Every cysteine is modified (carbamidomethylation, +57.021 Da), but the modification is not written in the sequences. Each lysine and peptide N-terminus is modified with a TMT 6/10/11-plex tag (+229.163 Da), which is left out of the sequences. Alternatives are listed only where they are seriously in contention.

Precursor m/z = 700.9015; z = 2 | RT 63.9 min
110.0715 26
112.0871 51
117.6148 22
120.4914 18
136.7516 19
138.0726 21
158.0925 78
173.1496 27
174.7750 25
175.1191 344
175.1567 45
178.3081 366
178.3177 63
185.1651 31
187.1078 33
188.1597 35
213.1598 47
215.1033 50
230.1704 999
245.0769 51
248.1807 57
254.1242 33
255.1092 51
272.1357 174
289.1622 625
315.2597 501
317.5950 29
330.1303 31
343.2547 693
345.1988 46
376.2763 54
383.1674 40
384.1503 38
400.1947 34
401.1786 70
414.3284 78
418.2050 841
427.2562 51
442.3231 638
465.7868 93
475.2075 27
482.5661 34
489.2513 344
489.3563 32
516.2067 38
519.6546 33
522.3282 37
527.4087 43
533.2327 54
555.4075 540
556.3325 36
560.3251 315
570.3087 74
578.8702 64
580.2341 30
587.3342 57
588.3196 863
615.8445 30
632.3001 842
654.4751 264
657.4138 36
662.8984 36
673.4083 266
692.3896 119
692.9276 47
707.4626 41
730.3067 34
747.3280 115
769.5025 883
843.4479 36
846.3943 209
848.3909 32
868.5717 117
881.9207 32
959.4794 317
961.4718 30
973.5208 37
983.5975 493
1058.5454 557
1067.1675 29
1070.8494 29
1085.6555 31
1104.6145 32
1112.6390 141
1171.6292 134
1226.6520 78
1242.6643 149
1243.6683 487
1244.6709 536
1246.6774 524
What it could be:
#1 IVIVDVDENR (99%)
Mods: only the fixed ones | Formula: C58[13C]4H106N15[15N]O20 | Calculated monoisotopic mass: 1399.7874 Da | Explained intensity: 64% | Backbone bonds with an ion: 9 of 9 | Protein match: Sorbitol dehydrogenase (SDH, Q9FJ95)
Fragment annotation:
mz,ion
112.09,immonium R-NH3
158.09,y1-NH3
175.12,y1
185.17,internal VI-CO
187.11,internal VD-CO
213.16,internal VI
215.10,internal VD
230.17,cleaved tag
245.08,internal DE
272.14,y2-NH3
289.16,y2
315.26,a1
330.13,internal DVD
343.25,b1
400.19,y3-H2O
401.18,y3-NH3
414.33,a2
418.21,y3
427.26,internal VIVD
442.32,b2
516.21,y4-NH3
527.41,a3
533.23,y4
555.41,b3
632.30,y5
654.48,b4
692.39,parent-NH3++
730.31,y6-NH3
747.33,y6
769.50,b5
846.39,y7
868.57,b6
959.48,y8
983.60,b7
1058.55,y9
1112.64,b8

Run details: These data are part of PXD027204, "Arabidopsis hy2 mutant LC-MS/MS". The sample is from Arabidopsis thaliana. Experimental condition: strain: Col-4; material: seedlings; genotype: wild type; medium: half-strength Murashige and Skoog, 1% sucrose, agar; fraction: 5. Enzymatic digestion was performed using trypsin. Measured on Orbitrap Fusion Lumos (HCD).